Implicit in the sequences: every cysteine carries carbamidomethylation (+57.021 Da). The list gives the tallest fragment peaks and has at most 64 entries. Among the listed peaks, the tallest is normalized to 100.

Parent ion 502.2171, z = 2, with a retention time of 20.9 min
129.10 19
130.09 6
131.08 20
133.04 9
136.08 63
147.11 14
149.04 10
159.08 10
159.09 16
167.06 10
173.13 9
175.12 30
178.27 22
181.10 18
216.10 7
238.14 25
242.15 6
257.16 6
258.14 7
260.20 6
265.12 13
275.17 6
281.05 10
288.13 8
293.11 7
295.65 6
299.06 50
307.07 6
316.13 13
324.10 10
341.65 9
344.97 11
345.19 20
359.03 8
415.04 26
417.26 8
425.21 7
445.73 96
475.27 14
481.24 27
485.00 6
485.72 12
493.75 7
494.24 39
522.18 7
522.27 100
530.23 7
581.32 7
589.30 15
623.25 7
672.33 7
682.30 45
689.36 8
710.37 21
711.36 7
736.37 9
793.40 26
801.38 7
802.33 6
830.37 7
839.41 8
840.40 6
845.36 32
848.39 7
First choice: SAYCPYSR, 0.99
Molecular formula: C43H62N12O14S; Calculated mass: 1002.4229 Da; Share of listed intensity explained: 30%; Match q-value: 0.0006; From protein: Cytidine deaminase (Cda, P56389); Position in protein: 28-35; Taxon: Mus musculus; Order not fixed by the main ion series: S1-A2, Y6-S7
Marked peaks:
129.10 19 n/a
130.09 6 n/a
131.08 20 a2
133.04 9 C(cam) immonium
136.08 63 Y immonium
147.11 14 n/a
149.04 10 n/a
159.08 10 b2
159.09 16 n/a
167.06 10 n/a
173.13 9 n/a
175.12 30 y1
178.27 22 n/a
181.10 18 n/a
216.10 7 n/a
238.14 25 n/a
242.15 6 n/a
257.16 6 n/a
258.14 7 n/a
260.20 6 n/a
265.12 13 n/a
275.17 6 n/a
281.05 10 n/a
288.13 8 n/a
293.11 7 n/a
295.65 6 n/a
299.06 50 n/a
307.07 6 n/a
316.13 13 n/a
324.10 10 n/a
341.65 9 y5(2+)
344.97 11 n/a
345.19 20 n/a
359.03 8 n/a
415.04 26 n/a
417.26 8 n/a
425.21 7 y3
445.73 96 n/a
475.27 14 n/a
481.24 27 n/a
485.00 6 n/a
485.72 12 n/a
493.75 7 n/a
494.24 39 n/a
522.18 7 n/a
522.27 100 y4
530.23 7 n/a
581.32 7 n/a
589.30 15 n/a
623.25 7 n/a
672.33 7 n/a
682.30 45 y5
689.36 8 n/a
710.37 21 n/a
711.36 7 n/a
736.37 9 n/a
793.40 26 n/a
801.38 7 n/a
802.33 6 n/a
830.37 7 n/a
839.41 8 n/a
840.40 6 n/a
845.36 32 y6
848.39 7 n/a

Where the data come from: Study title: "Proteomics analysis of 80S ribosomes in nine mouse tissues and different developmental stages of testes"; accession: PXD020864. Sample origin: Mus musculus. Recorded for this sample: material: kidney; time: adult; extract: 80S ribosome (monosome) proteins. The enzyme used for digestion was trypsin. Acquisition: HCD on Orbitrap Fusion Lumos.